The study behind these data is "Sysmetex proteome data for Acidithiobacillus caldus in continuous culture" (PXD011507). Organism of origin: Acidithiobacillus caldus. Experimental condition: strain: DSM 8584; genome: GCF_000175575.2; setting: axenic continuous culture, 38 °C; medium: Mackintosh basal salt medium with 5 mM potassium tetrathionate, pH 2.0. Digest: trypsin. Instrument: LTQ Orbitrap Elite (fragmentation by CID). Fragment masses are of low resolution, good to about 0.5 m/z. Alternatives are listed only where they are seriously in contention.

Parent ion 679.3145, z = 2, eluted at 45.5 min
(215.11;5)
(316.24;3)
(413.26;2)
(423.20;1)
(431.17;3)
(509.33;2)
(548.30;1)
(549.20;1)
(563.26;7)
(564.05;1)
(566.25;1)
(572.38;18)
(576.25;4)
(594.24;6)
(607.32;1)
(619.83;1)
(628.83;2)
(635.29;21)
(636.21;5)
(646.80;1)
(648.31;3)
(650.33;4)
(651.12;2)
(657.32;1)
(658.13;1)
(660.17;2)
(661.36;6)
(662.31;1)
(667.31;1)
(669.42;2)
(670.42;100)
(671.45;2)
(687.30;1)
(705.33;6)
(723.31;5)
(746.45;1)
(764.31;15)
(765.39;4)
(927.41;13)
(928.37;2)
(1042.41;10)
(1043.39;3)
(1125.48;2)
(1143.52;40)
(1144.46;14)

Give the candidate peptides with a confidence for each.
* TLTDYEPDFEK (secure, 99%)

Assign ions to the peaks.
423.20 is y3; 635.29 is y5; 764.31 is y6; 927.41 is y7; 1042.41 is y8; 1143.52 is y9; 572.38 is y9^2+; 215.11 is b2; 316.24 is b3; 431.17 is b4; 594.24 is b5; 723.31 is b6; 1125.48 is y9-18; 563.26 is y9-18^2+; 413.26 is b4-18; 576.25 is b5-18; 705.33 is b6-18; 670.42 is prec-18^2+; 636.21 is y5 13C; 765.39 is y6 13C; 928.37 is y7 13C; 1043.39 is y8 13C; 1144.46 is y9 13C

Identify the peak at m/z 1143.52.
m/z 1143.52 = y9; the last 9 residues (TDYEPDFEK), charge 1+.